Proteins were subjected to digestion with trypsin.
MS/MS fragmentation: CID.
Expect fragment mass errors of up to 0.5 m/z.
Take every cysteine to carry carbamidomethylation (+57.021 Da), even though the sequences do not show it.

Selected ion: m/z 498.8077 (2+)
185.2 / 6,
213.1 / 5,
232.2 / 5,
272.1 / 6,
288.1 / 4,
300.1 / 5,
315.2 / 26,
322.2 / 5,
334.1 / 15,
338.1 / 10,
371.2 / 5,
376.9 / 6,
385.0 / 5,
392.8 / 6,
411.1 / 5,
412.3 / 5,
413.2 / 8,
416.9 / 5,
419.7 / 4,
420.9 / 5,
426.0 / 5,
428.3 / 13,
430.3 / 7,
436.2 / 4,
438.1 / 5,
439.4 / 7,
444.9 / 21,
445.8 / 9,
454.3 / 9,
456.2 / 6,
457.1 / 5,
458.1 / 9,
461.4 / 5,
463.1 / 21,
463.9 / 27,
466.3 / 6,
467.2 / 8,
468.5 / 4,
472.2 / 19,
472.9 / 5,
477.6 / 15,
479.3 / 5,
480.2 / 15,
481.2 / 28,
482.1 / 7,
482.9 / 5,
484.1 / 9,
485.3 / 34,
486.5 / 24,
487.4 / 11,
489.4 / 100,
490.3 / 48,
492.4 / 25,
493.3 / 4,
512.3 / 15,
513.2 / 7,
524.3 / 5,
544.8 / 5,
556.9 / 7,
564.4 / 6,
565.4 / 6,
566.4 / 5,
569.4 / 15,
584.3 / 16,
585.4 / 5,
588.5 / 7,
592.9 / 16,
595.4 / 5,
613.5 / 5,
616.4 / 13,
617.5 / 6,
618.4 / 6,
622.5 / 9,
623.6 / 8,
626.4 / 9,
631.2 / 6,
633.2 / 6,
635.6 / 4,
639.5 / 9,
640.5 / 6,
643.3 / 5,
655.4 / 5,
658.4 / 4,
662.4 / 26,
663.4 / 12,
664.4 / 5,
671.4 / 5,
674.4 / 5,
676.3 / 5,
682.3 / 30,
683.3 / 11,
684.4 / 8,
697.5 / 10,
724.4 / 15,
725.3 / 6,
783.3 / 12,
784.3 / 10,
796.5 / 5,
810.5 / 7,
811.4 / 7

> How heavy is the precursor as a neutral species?
995.601 Da [(m/z − 1.00728) × 2].

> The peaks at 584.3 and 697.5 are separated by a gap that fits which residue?
The residue mass of leucine or isoleucine (L/I) is 113.1, which matches the gap of 113.2.

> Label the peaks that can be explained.
315.2 = y3, 428.3 = y4, 485.3 = y5, 584.3 = y6, 697.5 = y7, 810.5 = y8, 300.1 = b3, 413.2 = b4, 512.3 = b5, 569.4 = b6, 682.3 = b7, 489.4 = precursor-H2O++, 513.2 = b5 isotope, 585.4 = y6 isotope, 683.3 = b7 isotope

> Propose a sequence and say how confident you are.
GELLVGIPAK
Assignment confidence: 99%

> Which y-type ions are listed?
y3, y4, y5, y6, y7 and y8.

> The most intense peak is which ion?
Identity of m/z 489.4: precursor-H2O++ - the whole peptide after loss of water.